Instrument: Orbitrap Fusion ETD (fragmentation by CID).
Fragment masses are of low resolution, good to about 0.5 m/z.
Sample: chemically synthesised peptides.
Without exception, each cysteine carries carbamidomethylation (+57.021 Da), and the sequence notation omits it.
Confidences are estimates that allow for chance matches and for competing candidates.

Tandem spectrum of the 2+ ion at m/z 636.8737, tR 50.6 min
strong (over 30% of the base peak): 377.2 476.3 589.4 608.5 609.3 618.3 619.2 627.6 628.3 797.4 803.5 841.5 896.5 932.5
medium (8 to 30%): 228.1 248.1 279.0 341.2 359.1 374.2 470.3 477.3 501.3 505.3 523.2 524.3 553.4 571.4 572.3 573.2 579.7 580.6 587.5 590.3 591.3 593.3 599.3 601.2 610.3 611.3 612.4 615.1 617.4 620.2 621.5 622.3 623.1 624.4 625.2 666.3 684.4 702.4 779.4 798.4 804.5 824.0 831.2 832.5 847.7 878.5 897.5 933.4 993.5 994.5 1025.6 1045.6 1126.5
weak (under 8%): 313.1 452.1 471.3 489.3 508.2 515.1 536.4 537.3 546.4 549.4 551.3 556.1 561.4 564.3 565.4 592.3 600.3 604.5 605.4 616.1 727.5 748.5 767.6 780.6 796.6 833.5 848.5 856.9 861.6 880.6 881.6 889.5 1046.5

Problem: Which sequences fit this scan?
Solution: GGILETILVETK [99%]

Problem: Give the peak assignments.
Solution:
- 248.1: y2
- 377.2: y3
- 476.3: y4
- 589.4: y5
- 702.4: y6
- 803.5: y7
- 932.5: y8
- 1045.6: y9
- 608.5: y11^2+
- 228.1: b3
- 341.2: b4
- 470.3: b5
- 684.4: b7
- 797.4: b8
- 896.5: b9
- 1025.6: b10
- 553.4: b6-H2O
- 666.3: b7-H2O
- 779.4: b8-H2O
- 878.5: b9-H2O
- 313.1: a4
- 571.4: b6 or y5-H2O
- 627.6: parent-H2O^2+
- 471.3: b5 isotope
- 477.3: y4 isotope
- 590.3: y5 isotope
- 780.6: b8-H2O isotope
- 798.4: b8 isotope
- 804.5: y7 isotope
- 897.5: b9 isotope
- 933.4: y8 isotope
- 1046.5: y9 isotope